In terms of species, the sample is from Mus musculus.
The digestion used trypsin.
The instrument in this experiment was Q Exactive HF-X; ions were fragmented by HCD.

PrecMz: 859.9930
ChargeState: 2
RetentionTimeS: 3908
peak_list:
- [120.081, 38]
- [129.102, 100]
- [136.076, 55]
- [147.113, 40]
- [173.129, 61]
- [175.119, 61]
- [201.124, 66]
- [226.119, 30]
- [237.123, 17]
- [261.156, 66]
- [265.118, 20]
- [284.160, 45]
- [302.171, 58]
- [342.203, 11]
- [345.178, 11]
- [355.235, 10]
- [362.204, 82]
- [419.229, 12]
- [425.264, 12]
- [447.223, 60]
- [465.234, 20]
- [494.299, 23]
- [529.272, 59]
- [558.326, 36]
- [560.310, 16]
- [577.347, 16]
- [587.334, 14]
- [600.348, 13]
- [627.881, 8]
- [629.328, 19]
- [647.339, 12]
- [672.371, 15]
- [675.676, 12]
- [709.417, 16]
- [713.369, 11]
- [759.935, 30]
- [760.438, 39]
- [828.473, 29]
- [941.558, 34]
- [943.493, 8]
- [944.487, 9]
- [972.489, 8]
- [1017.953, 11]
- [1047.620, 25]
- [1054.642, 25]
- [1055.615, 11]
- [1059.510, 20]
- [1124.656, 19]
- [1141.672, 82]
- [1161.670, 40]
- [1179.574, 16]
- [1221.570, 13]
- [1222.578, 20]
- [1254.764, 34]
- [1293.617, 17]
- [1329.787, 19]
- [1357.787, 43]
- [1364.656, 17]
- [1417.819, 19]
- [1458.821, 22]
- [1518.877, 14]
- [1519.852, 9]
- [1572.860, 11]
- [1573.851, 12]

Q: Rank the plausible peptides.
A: SLTYLSILRNPVTNK (99%)

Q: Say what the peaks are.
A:
| m/z | ion |
|---|---|
| 129.10 | y1-H2O |
| 136.08 | imm. Y |
| 147.11 | y1 |
| 173.13 | a2 |
| 201.12 | b2 |
| 237.12 | int(TY-CO) |
| 261.16 | y2 |
| 265.12 | int(TY) |
| 284.16 | b3-H2O |
| 302.17 | b3 |
| 345.18 | y3-NH3 |
| 362.20 | y3 |
| 447.22 | b4-H2O |
| 465.23 | b4 |
| 558.33 | y5 |
| 560.31 | b5-H2O |
| 627.88 | y11^2 |
| 647.34 | b6-H2O |
| 672.37 | y6 |
| 709.42 | y12^2 |
| 759.94 | y13^2 |
| 760.44 | b7-H2O |
| 828.47 | y7 |
| 941.56 | y8 |
| 1047.62 | b9 |
| 1054.64 | y9 |
| 1124.66 | y10-NH3 |
| 1141.67 | y10 |
| 1161.67 | b10 |
| 1254.76 | y11 |
| 1329.79 | a12 |
| 1357.79 | b12 |
| 1417.82 | y12 |
| 1458.82 | b13 |
| 1518.88 | y13 |
| 1572.86 | b14 |
| 1573.85 | b14 M+1 |

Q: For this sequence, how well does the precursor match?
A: Calculated m/z 859.9936 implies an error of -0.7 ppm.